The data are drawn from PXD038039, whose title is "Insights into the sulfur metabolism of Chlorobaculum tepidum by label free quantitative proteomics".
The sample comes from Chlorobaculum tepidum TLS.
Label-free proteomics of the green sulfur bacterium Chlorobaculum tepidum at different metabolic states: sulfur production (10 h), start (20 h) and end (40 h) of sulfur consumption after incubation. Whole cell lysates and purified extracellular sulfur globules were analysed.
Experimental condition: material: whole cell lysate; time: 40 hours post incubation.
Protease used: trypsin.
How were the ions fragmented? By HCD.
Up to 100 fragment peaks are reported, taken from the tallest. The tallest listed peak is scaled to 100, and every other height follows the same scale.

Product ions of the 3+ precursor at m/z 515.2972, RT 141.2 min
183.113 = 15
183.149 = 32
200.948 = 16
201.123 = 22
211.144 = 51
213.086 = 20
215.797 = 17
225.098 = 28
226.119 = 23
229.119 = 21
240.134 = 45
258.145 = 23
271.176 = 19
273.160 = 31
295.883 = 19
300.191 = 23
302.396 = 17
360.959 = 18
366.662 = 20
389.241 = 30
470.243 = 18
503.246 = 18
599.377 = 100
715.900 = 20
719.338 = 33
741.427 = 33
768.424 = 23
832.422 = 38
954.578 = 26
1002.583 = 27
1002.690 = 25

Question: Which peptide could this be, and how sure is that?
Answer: ISNM[+15.9949]KELLPILEK (confidence 99%)

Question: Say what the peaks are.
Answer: 183.113 b2-H2O; 201.123 b2; 258.145 y2-H2O; 300.191 y5^2; 389.241 y3; 599.377 y5; 715.900 y12^2; 719.338 b6; 768.424 b7-CH4SO; 832.422 b7; 954.578 y8

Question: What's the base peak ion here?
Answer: Peak m/z 599.377 -> y5: the last 5 residues (PILEK), charge 1+.

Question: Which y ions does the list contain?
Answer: y3, y5, y8 and y12.

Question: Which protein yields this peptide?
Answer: Chaperonin GroEL (groEL, Q8KF02), residues 227 to 239.

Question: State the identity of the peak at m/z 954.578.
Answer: m/z 954.578: y8, the last 8 residues (ELLPILEK), charge 1+.